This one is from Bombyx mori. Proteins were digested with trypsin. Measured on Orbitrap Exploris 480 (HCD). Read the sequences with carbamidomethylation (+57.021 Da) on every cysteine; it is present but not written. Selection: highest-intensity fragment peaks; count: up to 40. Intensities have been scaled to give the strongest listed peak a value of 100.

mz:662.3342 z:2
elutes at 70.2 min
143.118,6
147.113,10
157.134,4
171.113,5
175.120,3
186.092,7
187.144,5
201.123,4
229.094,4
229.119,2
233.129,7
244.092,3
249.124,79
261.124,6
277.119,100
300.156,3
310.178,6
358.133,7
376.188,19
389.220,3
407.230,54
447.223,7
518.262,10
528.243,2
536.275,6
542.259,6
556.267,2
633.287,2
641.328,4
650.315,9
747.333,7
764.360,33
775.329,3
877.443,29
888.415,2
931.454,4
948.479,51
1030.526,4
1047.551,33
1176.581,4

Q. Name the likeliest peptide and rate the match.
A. FEVAINNEPYK
Reliability: 99%
Other contenders: none found

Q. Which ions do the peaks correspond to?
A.
mz,ion
143.118,int. VA-28
147.113,y(1)
171.113,int. VA
201.123,int. EV-28
229.094,int. NN
229.119,int. EV
233.129,int. PY-28
244.092,int. NE
249.124,a(2)
261.124,int. PY
277.119,b(2)
300.156,int. EVA
310.178,y(2)
376.188,b(3)
389.220,y(3)-18
407.230,y(3)
447.223,b(4)
518.262,y(4)-18
536.275,y(4)
633.287,y(5)-17
650.315,y(5)
747.333,y(6)-17
764.360,y(6)
877.443,y(7)
931.454,y(8)-17
948.479,y(8)
1030.526,y(9)-17
1047.551,y(9)

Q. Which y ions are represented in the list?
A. y1, y2, y3, y4, y5, y6, y7, y8 and y9.

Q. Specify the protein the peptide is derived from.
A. Protein mesh (H9JIQ1), residues 494 to 504; it is shared, with other genes numbering 2.

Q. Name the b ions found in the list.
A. b2, b3 and b4.

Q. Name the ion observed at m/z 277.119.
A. The peak at m/z 277.119 is b(2): the first 2 residues (FE), charge 1+.